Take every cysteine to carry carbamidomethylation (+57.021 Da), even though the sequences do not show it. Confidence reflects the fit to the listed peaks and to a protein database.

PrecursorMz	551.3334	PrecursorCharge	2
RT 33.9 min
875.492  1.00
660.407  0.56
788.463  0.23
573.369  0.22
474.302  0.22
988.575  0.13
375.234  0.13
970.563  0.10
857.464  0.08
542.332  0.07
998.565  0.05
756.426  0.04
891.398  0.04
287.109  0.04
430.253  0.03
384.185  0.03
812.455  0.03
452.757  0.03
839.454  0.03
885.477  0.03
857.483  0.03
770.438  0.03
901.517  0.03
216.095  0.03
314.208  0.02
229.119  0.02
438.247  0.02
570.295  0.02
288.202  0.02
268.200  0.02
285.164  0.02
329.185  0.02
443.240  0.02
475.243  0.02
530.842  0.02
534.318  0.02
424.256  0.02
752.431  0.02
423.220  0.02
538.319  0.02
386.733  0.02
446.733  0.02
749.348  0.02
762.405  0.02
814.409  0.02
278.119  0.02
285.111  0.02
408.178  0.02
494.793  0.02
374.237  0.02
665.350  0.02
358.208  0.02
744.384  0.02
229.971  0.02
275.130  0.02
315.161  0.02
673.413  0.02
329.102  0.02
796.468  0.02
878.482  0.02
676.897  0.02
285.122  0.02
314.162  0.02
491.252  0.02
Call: LLSQSVVSLR
Confidence in the match: 99%
Modifications: none | Monoisotopic mass: 1100.6554 Da | Mass error: -2.8 ppm | Intensity explained: 72% | Protein's organism: Caulobacter vibrioides | Observed mass: 1100.652 Da | Order taken from the database: L9-R10
Explained peaks: 216.095 is SQ internal | 288.202 is y_2 | 314.208 is b_3 | 358.208 is y_3-NH3 | 375.234 is y_3 | 424.256 is b_4-H2O | 438.247 is y_8++ | 474.302 is y_4 | 494.793 is y_9++ | 542.332 is precursor-H2O++ | 573.369 is y_5 | 660.407 is y_6 | 788.463 is y_7 | 857.483 is y_8-H2O | 875.492 is y_8 | 970.563 is y_9-H2O | 988.575 is y_9

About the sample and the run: The sample was prepared from Caulobacter vibrioides NA1000. Washed cell pellets lysed by pressure disruption with 0.01% SDS; FASP with DTT/iodoacetamide and overnight trypsin digestion; nanoElute C18 25 cm nano-LC coupled to timsTOF Pro, DDA-PASEF, Mascot search. The sample: strain: NA1000; material: whole cells. Protein digestion was performed with trypsin. What were the spectra measured on? timsTOF Pro.